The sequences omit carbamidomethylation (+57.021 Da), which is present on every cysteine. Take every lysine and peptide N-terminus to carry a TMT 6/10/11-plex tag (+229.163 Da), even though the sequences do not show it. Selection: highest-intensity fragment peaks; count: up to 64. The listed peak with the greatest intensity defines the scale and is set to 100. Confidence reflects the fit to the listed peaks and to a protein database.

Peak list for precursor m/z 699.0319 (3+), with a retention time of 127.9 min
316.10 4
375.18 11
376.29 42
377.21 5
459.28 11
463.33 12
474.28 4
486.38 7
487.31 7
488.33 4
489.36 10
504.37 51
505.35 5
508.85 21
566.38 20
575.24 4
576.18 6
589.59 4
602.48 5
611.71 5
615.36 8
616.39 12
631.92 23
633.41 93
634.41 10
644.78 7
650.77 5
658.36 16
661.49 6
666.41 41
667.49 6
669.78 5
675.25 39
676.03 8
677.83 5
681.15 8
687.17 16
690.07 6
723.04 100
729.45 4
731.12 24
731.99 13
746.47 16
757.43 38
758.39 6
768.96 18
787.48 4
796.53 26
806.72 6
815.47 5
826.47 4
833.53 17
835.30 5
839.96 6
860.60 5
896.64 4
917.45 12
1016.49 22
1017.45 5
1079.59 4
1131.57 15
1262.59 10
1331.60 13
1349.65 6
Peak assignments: y1 at 376.29 | y1+i at 377.21 | b6²⁺ at 459.28 | y2-H2O at 486.38 | y2-NH3 at 487.31 | y2 at 504.37 | y2+i at 505.35 | b7²⁺ at 508.85 | b8²⁺ at 566.38 | y3-H2O at 615.36 | y3-NH3 at 616.39 | b9²⁺ at 631.92 | y3 at 633.41 | y3+i at 634.41 | b4 at 658.36 | b10-H2O²⁺ at 666.41 | y9²⁺ at 669.78 | b10²⁺ at 675.25 | b11-H2O²⁺ at 723.04 | y4 at 746.47 | b5 at 757.43 | b5+i at 758.39 | y11²⁺ at 768.96 | b12-H2O²⁺ at 787.48 | b12²⁺ at 796.53 | y5-H2O at 815.47 | y12²⁺ at 826.47 | y5 at 833.53 | b13²⁺ at 860.60 | b6 at 917.45 | b7 at 1016.49 | b7+i at 1017.45 | y7 at 1079.59 | b8 at 1131.57 | b9 at 1262.59 | b10-H2O at 1331.60 | b10 at 1349.65
Putative peptide: DVDVVCVDMSIEQK - 99%
Modified residues: only the fixed ones
Elemental formula: C83[13C]8H153N19[15N]2O30S2
Monoisotopic mass: 2094.0743 Da
Share of listed intensity explained: 79%
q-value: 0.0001
Protein match: Transcription termination factor 1 (TTF1, Q15361)
Species: Homo sapiens
Measured neutral mass: 2094.074 Da
Order not shown by the fragments: D1-V2

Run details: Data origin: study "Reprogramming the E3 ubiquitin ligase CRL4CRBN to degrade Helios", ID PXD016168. In terms of species, the sample is from Homo sapiens. The sample: run type: fraction series; strain: Jurkat; material: cells; health: T-cell acute lymphoblastic leukemia cell line; time: 4 hours; tmt channels: vehicle (DMSO) x3, ALV1 1 µM, ALV2 1 µM; fraction: 3. Digested with trypsin. The instrument in this experiment was Orbitrap Fusion Lumos; ions were fragmented by CID. Fragment tolerance: 0.5 m/z.